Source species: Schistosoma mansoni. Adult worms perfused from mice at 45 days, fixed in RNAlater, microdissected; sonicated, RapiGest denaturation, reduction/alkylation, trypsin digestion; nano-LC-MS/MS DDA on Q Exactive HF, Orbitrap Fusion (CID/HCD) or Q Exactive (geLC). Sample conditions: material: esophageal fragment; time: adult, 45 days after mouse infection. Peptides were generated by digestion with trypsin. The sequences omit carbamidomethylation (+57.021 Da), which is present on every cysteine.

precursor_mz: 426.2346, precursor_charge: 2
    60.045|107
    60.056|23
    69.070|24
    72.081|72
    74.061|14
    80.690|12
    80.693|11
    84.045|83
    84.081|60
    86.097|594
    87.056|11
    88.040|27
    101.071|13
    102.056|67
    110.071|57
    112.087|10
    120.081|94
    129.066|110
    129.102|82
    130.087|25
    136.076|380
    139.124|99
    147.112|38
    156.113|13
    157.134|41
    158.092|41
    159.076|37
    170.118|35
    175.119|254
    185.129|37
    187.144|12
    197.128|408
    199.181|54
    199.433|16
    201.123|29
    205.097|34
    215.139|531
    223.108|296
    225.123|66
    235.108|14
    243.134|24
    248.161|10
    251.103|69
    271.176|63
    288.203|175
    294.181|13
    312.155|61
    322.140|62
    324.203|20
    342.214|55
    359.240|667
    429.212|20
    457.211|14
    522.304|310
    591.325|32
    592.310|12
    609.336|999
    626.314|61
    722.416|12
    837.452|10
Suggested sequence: EISYAIR
Confidence in the match: 0.99
Chemical formula: C38H62N10O12; Theoretical neutral mass: 850.4549 Da; Precursor mass error: -0.3 ppm; Explained intensity: 77%; Cleavages seen: 6 of 6; Stretches of unproven order: none
Marked peaks:
    60.045|107 (S immonium)
    60.056|23 (unknown)
    69.070|24 (unknown)
    72.081|72 (unknown)
    74.061|14 (unknown)
    80.690|12 (unknown)
    80.693|11 (unknown)
    84.045|83 (E-H2O immonium)
    84.081|60 (unknown)
    86.097|594 (L/I immonium)
    87.056|11 (unknown)
    88.040|27 (unknown)
    101.071|13 (unknown)
    102.056|67 (a1)
    110.071|57 (unknown)
    112.087|10 (R-NH3 immonium)
    120.081|94 (unknown)
    129.066|110 (unknown)
    129.102|82 (unknown)
    130.087|25 (unknown)
    136.076|380 (Y immonium)
    139.124|99 (unknown)
    147.112|38 (unknown)
    156.113|13 (unknown)
    157.134|41 (internal AI-CO)
    158.092|41 (y1-NH3)
    159.076|37 (unknown)
    170.118|35 (unknown)
    175.119|254 (y1)
    185.129|37 (internal AI)
    187.144|12 (unknown)
    197.128|408 (unknown)
    199.181|54 (unknown)
    199.433|16 (unknown)
    201.123|29 (internal IS)
    205.097|34 (unknown)
    215.139|531 (a2)
    223.108|296 (internal SY-CO)
    225.123|66 (b2-H2O)
    235.108|14 (internal YA)
    243.134|24 (b2)
    248.161|10 (unknown)
    251.103|69 (internal SY)
    271.176|63 (y2-NH3)
    288.203|175 (y2)
    294.181|13 (unknown)
    312.155|61 (b3-H2O)
    322.140|62 (internal SYA)
    324.203|20 (unknown)
    342.214|55 (y3-NH3)
    359.240|667 (y3)
    429.212|20 (unknown)
    457.211|14 (unknown)
    522.304|310 (y4)
    591.325|32 (y5-H2O)
    592.310|12 (y5-NH3)
    609.336|999 (y5)
    626.314|61 (unknown)
    722.416|12 (y6)
    837.452|10 (unknown)